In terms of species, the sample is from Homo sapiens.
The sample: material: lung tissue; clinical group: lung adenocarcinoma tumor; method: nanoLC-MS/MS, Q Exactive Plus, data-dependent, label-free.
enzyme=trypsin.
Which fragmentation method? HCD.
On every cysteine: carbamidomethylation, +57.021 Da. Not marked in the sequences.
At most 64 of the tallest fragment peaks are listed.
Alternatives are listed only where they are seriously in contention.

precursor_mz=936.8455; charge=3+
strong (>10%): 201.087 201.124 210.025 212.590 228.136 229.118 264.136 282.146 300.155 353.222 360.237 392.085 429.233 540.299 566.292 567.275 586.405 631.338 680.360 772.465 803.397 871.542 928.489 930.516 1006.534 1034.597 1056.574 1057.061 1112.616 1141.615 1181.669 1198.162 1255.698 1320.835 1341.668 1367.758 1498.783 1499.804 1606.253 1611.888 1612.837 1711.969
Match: EAVLNGLVATEVLMWFYVGEIIGKR isolated at M+1 [0.90]
Bonds covered: 14 of 24 | From protein: ATP synthase F(0) complex subunit g, mitochondrial (ATP5MG, O75964) | Location: 72-96 | Taxon: Homo sapiens | Precursor neutral mass: 2807.515 Da (M+1 peak)
Fragment assignments: 201.087 b2, 201.124 int(EV-CO), 228.136 int(LN), 229.118 int(EV), 282.146 b3-H2O, 300.155 b3, 360.237 y3, 566.292 b6-H2O, 567.275 b6-NH3, 586.405 y5, 680.360 b7-NH3, 772.465 y7, 871.542 y8, 930.516 p-H2O 3+, 1006.534 y17 2+, 1034.597 y9, 1112.616 y19 2+, 1181.669 y10, 1198.162 y21 2+, 1367.758 y11, 1498.783 y12, 1611.888 y13